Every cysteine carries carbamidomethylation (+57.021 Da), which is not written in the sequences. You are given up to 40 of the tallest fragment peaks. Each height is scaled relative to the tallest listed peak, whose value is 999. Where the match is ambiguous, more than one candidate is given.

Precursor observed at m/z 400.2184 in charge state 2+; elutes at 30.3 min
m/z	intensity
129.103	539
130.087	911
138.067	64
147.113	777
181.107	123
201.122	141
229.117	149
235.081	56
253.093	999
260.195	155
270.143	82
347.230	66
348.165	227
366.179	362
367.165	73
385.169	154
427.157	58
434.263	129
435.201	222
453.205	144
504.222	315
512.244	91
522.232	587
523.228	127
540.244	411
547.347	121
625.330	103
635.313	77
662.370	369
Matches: {"HDISSIK": "99%"}
Modified residues: none | Explained intensity: 84% | Organism: Rattus norvegicus | Observed mass: 798.422 Da
Fragment matches: 147.113 y1, 260.195 y2, 347.230 y3, 434.263 y4, 547.347 y5, 662.370 y6, 253.093 b2, 366.179 b3, 453.205 b4, 540.244 b5, 129.103 y1-H2O, 130.087 y1-NH3, 235.081 b2-H2O, 348.165 b3-H2O, 435.201 b4-H2O, 522.232 b5-H2O, 635.313 b6-H2O, 201.122 internal-IS, 229.117 internal-DI

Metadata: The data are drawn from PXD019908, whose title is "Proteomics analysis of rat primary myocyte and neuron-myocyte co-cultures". The sample under study is from Rattus norvegicus. Sample conditions: material: neonatal cardiomyocyte and sympathetic neuron co-culture cells; treatment: co-culture with sympathetic stellate neurons. Proteins were digested with trypsin. Instrument: Q Exactive.